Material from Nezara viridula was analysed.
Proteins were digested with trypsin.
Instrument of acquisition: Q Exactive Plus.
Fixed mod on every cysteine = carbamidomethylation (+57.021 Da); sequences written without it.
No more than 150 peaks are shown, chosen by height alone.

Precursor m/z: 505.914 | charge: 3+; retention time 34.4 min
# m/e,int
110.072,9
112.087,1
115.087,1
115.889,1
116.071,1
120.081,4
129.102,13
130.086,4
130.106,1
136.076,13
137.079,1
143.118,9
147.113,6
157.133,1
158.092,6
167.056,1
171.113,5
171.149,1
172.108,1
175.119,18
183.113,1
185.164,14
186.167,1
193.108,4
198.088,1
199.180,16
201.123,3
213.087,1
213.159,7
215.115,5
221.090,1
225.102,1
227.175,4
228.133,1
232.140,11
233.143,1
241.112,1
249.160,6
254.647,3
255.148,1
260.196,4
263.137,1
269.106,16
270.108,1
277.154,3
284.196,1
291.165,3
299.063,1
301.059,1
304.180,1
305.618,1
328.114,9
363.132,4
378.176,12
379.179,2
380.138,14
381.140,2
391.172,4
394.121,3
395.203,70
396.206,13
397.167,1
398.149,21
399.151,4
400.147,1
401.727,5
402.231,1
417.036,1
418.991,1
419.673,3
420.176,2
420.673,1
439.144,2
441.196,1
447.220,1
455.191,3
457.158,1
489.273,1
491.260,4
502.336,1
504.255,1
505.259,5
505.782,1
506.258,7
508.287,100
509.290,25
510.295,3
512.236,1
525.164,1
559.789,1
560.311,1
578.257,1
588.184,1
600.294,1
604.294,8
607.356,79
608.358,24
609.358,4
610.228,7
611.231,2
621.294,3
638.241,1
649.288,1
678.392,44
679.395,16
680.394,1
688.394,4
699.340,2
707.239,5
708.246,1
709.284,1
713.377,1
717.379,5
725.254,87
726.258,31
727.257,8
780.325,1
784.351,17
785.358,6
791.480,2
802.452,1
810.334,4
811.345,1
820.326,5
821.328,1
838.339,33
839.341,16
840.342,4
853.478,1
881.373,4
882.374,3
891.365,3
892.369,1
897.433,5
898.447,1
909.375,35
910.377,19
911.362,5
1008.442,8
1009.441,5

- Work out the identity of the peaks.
  175.119 y1
232.140 y2
395.203 y3
508.287 y4
254.647 y4²⁺
607.356 y5
304.180 y5²⁺
678.392 y6
791.480 y7
559.789 y10²⁺
269.106 b2
398.149 b3
610.228 b5
305.618 b5²⁺
725.254 b6
363.132 b6²⁺
838.339 b7
419.673 b7²⁺
909.375 b8
455.191 b8²⁺
1008.442 b9
158.092 y1-NH3
215.115 y2-NH3
378.176 y3-NH3
491.260 y4-NH3
380.138 b3-H2O
707.239 b6-H2O
820.326 b7-H2O
891.365 b8-H2O
241.112 a2
143.118 internal-AV-CO
171.113 internal-AV
185.164 internal-VI-CO
213.087 internal-PD
213.159 internal-VI
221.090 internal-YG
249.160 internal-IY-CO
277.154 internal-IY
284.196 internal-LAV
328.114 internal-PDD
441.196 internal-PDDL
457.158 internal-EPDD
512.236 internal-PDDLA
110.072 imm H
112.087 imm R-NH3
136.076 imm Y
137.079 imm Y 13C
186.167 internal-VI-CO 13C
233.143 y2 13C
255.148 y4²⁺ 13C
270.108 b2 13C
379.179 y3-NH3 13C
381.140 b3-H2O 13C
396.206 y3 13C
399.151 b3 13C
420.176 b7²⁺ 13C
420.673 b7²⁺ 13C2
509.290 y4 13C
510.295 y4 13C2
608.358 y5 13C
609.358 y5 13C2
611.231 b5 13C
679.395 y6 13C
680.394 y6 13C2
708.246 b6-H2O 13C
726.258 b6 13C
727.257 b6 13C2
821.328 b7-H2O 13C
839.341 b7 13C
840.342 b7 13C2
892.369 b8-H2O 13C
910.377 b8 13C
1009.441 b9 13C

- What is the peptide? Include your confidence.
  HMEPDDLAVIYGR (0.99)

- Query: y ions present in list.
  y1, y2, y3, y4, y5, y6, y7 and y10.